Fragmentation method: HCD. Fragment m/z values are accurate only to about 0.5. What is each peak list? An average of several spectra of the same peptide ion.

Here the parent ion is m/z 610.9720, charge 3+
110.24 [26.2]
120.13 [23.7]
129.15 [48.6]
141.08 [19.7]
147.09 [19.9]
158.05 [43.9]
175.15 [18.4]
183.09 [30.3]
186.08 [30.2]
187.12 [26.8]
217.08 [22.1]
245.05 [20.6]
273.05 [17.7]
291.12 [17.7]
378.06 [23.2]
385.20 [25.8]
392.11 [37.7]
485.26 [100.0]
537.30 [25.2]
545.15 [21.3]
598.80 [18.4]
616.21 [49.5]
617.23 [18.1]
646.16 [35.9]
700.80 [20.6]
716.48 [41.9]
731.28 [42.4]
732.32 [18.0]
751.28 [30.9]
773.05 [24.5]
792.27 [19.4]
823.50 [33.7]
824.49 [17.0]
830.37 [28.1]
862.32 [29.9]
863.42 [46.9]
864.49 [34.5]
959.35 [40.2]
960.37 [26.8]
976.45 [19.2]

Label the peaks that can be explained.
175.15 y1 +R, 385.20 y3 +PI, 545.15 y4 +C(cam), 273.05 y4++, 616.21 y5 +A, 731.28 y6 +D, 830.37 y7 +V, 959.35 y8 +E, 716.48 y12++, 773.05 y13++ +L, 823.50 y14++ +T, 186.08 b2 +NA, 158.05 a2, 617.23 y5 isotope, 732.32 y6 isotope, 960.37 y8 isotope

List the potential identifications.
NATLTNEKEVDAC(cam)PIR
Probability correct: 99%